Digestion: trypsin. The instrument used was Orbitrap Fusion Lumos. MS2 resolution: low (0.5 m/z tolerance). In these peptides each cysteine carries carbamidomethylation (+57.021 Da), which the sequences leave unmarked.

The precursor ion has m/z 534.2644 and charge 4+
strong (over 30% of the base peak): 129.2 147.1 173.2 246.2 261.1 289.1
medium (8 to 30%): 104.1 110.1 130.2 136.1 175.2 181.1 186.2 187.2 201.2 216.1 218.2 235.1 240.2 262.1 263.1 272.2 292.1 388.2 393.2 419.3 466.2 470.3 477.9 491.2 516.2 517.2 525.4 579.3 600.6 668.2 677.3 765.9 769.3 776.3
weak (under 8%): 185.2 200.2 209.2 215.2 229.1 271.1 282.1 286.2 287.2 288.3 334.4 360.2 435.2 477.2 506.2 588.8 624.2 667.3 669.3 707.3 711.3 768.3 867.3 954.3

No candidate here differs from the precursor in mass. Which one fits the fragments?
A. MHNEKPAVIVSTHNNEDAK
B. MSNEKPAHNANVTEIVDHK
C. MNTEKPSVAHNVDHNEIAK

Option C. Compare the matched b and y ions: 6 for A, 5 for B and 10 for C.

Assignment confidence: 0.99
Interpreted peaks: 147.1 y1, 218.2 y2, 711.3 y6, 588.8 y10^2+, 393.2 y10^3+, 765.9 y14^2+, 246.2 b2, 129.2 y1-H2O, 200.2 y2-H2O, 201.2 y2-NH3, 229.1 b2-NH3, 104.1 imm M, 110.1 imm H